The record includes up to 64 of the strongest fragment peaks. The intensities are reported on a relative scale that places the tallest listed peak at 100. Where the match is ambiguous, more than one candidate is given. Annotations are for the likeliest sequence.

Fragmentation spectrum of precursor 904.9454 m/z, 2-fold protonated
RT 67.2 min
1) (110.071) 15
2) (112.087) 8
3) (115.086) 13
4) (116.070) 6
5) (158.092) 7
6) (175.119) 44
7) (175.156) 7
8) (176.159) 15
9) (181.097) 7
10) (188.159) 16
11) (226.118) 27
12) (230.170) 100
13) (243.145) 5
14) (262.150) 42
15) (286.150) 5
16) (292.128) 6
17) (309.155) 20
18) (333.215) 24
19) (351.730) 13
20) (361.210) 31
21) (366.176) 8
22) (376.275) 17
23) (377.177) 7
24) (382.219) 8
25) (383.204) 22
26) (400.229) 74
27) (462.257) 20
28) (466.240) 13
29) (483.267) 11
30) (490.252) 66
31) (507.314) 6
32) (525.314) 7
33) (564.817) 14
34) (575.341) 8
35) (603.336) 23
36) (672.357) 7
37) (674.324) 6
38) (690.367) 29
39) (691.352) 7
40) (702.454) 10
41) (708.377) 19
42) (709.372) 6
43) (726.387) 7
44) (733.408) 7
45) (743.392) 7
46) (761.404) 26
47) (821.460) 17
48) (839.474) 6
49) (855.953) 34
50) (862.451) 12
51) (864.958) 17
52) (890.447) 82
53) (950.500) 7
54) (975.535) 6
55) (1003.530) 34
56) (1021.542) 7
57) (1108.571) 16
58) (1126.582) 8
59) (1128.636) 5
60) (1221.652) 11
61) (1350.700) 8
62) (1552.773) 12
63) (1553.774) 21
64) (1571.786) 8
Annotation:
  175.119 y1 +R
  400.229 y3 +PQ
  361.210 b1 +(+229.16)-M
  490.252 b2 +E
  603.336 b3 +I
  690.367 b4 +S
  761.404 b5 +A
  890.447 b6 +E
  1003.530 b7 +L
  158.092 y1-NH3
  286.150 y2-NH3
  382.219 y3-H2O
  383.204 y3-NH3
  483.267 y4-H3PO4
  708.377 y6-H3PO4
  821.460 y7-H3PO4
  950.500 y8-H3PO4
  1021.542 y9-H3PO4
  1108.571 y10-H3PO4
  1221.652 y11-H3PO4
  1350.700 y12-H3PO4
  672.357 b4-H2O
  743.392 b5-H2O
  333.215 a1
  462.257 a2
  575.341 a3
  733.408 a5
  862.451 a6
  975.535 a7
  855.953 precursor-H3PO4 2+
  226.118 internal-PQ
  112.087 imm R-NH3
  230.170 intact tag
Candidate peptides:
- (+229.16)-MEISAELPQT(+79.97)PQR (99%)
Precursor error: +1.1 ppm; Matched intensity: 70%; Cleavages seen: 9 of 12; Measured neutral mass: 1807.876 Da; Order not shown by the fragments: P8-T10, P11-Q12

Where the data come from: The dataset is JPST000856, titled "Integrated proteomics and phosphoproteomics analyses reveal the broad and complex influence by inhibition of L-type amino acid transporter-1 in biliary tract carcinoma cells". Origin (species): Homo sapiens. Four biliary tract cancer cell lines were treated with the LAT1-specific inhibitor JPH203 to examine changes in protein expression and phosphorylation signalling. Treated and control samples of each cell line were labelled with tandem mass tags and analysed as whole proteome and as IMAC-enriched phosphoproteome, each labelled set split into several fractions. Recorded for this sample: strain: KKU-100; material: biliary tract cancer cells; extract: IMAC phosphopeptide enrichment. The proteins had been digested by trypsin. Spectra were acquired on Q Exactive.